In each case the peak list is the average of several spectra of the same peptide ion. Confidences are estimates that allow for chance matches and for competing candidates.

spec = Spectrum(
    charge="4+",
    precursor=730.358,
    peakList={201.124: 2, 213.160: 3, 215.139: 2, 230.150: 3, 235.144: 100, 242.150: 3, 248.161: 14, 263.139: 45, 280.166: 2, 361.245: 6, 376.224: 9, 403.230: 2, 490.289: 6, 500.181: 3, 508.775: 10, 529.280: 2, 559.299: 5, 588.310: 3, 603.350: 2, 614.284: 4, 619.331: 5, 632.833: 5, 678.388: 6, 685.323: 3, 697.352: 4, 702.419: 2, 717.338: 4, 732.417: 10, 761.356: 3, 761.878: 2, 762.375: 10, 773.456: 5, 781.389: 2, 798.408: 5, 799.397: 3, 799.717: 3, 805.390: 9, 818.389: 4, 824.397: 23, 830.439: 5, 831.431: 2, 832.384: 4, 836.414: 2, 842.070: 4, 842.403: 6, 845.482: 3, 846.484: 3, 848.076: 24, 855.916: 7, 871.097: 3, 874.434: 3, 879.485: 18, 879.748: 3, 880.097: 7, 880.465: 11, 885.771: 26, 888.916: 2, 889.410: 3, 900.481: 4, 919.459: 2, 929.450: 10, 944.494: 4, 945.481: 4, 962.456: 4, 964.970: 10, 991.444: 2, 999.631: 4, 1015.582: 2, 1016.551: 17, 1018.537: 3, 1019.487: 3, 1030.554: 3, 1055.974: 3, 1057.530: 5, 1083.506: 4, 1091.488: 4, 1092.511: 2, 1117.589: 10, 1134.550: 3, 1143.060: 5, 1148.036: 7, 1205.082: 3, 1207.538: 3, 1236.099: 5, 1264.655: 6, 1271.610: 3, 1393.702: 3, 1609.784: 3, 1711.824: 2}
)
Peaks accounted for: y2 +TK = 248.161, y3 +L = 361.245, y4 +E = 490.289, y5 +E = 619.331, y6 +L = 732.417, y7 +F = 879.485, y8 +H = 1016.551, y8²⁺ = 508.775, y9 +T = 1117.589, y9²⁺ = 559.299, y10 +F = 1264.655, y10²⁺ = 632.833, y11 +E = 1393.702, y11²⁺ = 697.352, y12²⁺ +E = 761.878, y13 +S = 1609.784, y13²⁺ = 805.390, y14²⁺ +T = 855.916, y15²⁺ +F = 929.450, y16²⁺ +A = 964.970, b2 +YV = 263.139, b3 +L = 376.224, y2-H2O = 230.150, y19-H2O²⁺ = 1134.550, a2 = 235.144, internal-VL = 213.160, internal-LT = 215.139, internal-LAG = 242.150
Putative peptide: YVLAGEGNK[+58.0055]AFTSEEFTHFLEELTK
Certainty: 99%
Modified residues: carboxymethylation on K9
Chemical formula: C133H196N30O44
Intensity explained: 54%
Protein match: Enolase (eno, P0A6P9)
Residues the ladder does not order: Y1-V2, A4-K9, T24-K25

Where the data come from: Source organism: Escherichia coli. Ions fragmented via HCD.